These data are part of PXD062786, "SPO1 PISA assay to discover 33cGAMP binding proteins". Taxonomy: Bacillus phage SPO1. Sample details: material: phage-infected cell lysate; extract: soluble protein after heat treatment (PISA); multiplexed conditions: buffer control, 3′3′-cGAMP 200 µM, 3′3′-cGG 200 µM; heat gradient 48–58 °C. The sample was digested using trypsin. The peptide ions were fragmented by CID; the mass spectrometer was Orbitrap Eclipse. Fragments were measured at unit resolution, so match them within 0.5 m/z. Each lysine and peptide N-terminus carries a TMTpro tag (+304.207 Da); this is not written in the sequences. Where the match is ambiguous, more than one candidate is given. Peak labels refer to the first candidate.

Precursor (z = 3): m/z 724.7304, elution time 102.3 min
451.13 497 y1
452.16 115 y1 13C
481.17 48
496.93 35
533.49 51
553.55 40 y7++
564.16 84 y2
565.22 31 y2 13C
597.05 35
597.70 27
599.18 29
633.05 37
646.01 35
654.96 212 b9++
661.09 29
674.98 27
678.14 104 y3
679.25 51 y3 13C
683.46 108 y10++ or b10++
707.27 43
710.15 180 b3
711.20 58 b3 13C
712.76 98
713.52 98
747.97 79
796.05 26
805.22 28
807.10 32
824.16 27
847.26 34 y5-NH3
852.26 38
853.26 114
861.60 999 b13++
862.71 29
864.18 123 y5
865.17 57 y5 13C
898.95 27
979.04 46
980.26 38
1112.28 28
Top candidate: EYLPTASNQGENLK
P(correct): 99%
Monoisotopic mass: 2171.1719 Da
Precursor error: -1.2 ppm
Explained intensity: 71%
Backbone bonds with an ion: 6 of 13
Observed mass: 2171.169 Da